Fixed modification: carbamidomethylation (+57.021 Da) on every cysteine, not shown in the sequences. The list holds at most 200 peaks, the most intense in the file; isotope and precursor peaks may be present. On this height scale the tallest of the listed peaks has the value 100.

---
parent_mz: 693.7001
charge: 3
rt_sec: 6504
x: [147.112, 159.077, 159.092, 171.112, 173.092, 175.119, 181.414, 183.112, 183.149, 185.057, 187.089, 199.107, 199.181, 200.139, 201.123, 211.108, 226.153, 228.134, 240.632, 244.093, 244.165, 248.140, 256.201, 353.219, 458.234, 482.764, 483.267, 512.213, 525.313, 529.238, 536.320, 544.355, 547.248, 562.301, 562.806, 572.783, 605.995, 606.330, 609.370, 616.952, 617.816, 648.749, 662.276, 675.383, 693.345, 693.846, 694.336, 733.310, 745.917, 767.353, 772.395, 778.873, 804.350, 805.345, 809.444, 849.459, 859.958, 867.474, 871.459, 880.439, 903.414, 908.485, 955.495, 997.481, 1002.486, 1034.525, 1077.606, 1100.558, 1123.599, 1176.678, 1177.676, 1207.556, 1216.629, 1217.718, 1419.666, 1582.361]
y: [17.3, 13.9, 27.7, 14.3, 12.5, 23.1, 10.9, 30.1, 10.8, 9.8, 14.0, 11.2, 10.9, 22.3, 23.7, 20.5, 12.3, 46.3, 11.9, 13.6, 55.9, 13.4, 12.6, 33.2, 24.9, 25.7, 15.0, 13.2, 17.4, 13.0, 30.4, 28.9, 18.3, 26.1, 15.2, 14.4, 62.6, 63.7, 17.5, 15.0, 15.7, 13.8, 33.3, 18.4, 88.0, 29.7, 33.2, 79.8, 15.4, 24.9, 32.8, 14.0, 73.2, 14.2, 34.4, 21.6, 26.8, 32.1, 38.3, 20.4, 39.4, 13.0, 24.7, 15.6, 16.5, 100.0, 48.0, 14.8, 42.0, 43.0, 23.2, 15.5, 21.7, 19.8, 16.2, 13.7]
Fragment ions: 175.119 = y1, 547.248 = y4, 662.276 = y5, 733.310 = y6, 804.350 = y7, 903.414 = y8, 1002.486 = y9, 772.395 = y14(2+), 173.092 = b2, 536.320 = b5, 867.474 = b8, 482.764 = b9(2+), 1077.606 = b10, 1176.678 = b11, 529.238 = y4-H2O, 849.459 = b8-H2O, 483.267 = b9(2+) iso1, 1177.676 = b11 iso1
Top candidate: TALLHPFSPIVVAADENER
Conf.: confident
Mods: none | Matched intensity: 29% | Backbone bonds with an ion: 11 of 18 | Precursor neutral mass: 2078.078 Da

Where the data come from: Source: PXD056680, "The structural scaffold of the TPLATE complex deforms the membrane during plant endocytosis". The biological source of the sample is Arabidopsis thaliana. Digestion: trypsin.